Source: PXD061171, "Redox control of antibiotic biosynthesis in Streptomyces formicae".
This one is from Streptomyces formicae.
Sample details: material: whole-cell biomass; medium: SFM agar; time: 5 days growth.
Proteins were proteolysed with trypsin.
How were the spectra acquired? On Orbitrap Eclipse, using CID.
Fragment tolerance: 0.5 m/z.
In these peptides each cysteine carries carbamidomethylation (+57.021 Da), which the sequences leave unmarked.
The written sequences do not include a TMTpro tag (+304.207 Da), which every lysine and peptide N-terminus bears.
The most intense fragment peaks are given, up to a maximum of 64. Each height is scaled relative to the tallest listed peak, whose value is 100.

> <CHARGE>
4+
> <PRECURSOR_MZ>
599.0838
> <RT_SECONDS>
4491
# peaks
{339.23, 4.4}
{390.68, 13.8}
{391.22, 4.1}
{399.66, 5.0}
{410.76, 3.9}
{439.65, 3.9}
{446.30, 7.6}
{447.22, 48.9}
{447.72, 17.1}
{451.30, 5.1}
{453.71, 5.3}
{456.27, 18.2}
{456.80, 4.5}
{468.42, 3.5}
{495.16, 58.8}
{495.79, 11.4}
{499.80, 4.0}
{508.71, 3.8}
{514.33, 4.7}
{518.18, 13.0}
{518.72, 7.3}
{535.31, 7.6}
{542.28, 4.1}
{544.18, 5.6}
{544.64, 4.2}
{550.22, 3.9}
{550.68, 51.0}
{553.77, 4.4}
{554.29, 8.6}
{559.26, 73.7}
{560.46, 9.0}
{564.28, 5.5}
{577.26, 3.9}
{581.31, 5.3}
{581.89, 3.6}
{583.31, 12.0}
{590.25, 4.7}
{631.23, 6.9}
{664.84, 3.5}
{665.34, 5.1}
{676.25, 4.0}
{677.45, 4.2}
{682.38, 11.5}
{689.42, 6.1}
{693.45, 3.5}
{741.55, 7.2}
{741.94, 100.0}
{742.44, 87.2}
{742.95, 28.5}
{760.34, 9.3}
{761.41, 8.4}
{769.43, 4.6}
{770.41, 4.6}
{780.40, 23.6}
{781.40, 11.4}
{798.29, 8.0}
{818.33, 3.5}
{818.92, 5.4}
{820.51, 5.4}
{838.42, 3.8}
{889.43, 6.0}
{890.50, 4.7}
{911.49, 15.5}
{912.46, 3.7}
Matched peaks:
451.30: y1 +K
741.94: y11(2+)
495.16: y11(3+)
911.49: b6
780.40: b5-H2O
798.29: b5 or y12(2+)
781.40: b5-H2O+i
912.46: b6+i
Rank 1: DGYASLPGPLCHGVITK (prob. 90%)
PTMs: only the fixed ones
Calculated monoisotopic mass: 2392.3070 Da
Mass error: -0.4 ppm
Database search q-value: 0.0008
Protein match: N-acetylmuramoyl-L-alanine amidase domain-containing protein (KY5_5376c, A0A291QFY1)
Location: 63-79
Taxon: Streptomyces formicae